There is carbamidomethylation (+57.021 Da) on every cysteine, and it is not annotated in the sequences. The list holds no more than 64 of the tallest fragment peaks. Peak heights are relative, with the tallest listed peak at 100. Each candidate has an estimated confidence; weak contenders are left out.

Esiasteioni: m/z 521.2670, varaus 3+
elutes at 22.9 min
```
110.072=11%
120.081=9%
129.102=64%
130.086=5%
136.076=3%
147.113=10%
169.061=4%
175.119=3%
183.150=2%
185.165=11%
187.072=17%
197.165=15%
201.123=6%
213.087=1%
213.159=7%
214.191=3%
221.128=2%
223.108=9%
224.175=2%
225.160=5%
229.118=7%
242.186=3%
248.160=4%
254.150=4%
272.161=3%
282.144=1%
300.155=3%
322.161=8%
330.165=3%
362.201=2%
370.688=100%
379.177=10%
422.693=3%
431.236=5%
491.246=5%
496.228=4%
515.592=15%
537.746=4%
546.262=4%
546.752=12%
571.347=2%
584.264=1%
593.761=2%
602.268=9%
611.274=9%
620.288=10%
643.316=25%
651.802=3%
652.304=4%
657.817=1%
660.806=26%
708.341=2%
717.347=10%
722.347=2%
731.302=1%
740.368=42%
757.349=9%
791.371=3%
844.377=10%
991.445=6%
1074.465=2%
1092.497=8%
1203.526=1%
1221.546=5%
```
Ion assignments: {"y1": 147.113, "y2": 248.160, "y3": 362.201, "y4": 491.246, "y5": 620.288, "y6": 757.349, "y6++": 379.177, "y7": 844.377, "y7++": 422.693, "y8": 991.445, "y8++": 496.228, "y9": 1092.497, "y9++": 546.752, "y10": 1221.546, "y10++": 611.274, "y11++": 660.806, "y12++": 717.347, "b2": 242.186, "b5": 571.347, "b11++": 657.817, "b12++": 708.341, "y1-H2O": 129.102, "y1-NH3": 130.086, "y9-H2O++": 537.746, "y10-H2O": 1203.526, "y11-H2O++": 651.802, "b2-H2O": 224.175, "b2-NH3": 225.160, "a2": 214.191, "parent-NH3+++": 515.592, "internal VET": 330.165, "imm H": 110.072, "imm F": 120.081, "y11-H2O++ 13C": 652.304}
What it could be:
1. KIVETFSHEENTK 99%
Mods: none | Calculated monoisotopic mass: 1560.7784 Da | Intensity explained: 48% | Species: Giardia intestinalis | Measured neutral mass: 1560.779 Da | Stretches of unproven order: none
Likely co-fragmented peptide: EGIPPDQQR, charge 2, m/z 520.26; its peaks: y1 175.119, b2 187.072, b3 300.155, y3 431.236, y4 546.262, y5 643.316, y6 740.368

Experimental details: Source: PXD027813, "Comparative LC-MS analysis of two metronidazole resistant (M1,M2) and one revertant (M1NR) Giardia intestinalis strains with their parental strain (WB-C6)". The material is from Giardia lamblia ATCC 50803. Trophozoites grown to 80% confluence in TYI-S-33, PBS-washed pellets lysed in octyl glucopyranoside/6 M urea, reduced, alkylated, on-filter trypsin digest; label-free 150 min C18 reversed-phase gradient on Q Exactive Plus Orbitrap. Sample conditions: material: trophozoite cells; medium: TYI-S-33; strain: WB-C6; genotype: parental, metronidazole sensitive. Proteolysis was carried out with trypsin. Instrument and fragmentation method: Q Exactive Plus, HCD.